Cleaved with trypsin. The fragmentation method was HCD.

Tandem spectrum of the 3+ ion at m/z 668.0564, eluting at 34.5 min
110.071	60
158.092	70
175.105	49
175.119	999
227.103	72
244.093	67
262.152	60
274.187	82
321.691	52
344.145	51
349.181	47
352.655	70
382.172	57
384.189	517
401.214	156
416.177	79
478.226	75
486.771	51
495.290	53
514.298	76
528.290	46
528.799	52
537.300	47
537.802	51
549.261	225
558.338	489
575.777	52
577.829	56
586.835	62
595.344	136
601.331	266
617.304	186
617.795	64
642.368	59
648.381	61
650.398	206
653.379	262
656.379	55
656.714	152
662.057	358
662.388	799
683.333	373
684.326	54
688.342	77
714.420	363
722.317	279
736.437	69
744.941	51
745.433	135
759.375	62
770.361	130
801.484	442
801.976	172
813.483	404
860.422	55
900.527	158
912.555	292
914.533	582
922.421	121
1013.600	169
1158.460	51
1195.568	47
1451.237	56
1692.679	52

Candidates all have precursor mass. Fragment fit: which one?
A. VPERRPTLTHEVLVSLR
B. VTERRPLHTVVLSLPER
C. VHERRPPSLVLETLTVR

The answer is B. How many b and y ions does each candidate match? 2 for A, 15 for B and 3 for C.

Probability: 0.99
Peak annotations: {"175.12": "y1", "662.39": "p-NH3+++", "914.53": "b16++", "384.19": "y3-NH3", "558.34": "y14+++", "801.48": "b14++", "813.48": "y7", "714.42": "y6", "662.06": "p-H2O+++", "912.56": "y8", "601.33": "y5", "1013.60": "y9", "401.21": "y3", "595.34": "b10++", "514.30": "y4", "227.10": "PE internal", "158.09": "y1-NH3", "586.84": "b10-NH3++", "110.07": "H immonium", "642.37": "b5", "495.29": "b8++", "321.69": "b5++", "744.94": "b13++", "486.77": "b8-NH3++", "537.80": "b9-NH3++ 13C", "537.30": "b9-NH3++"}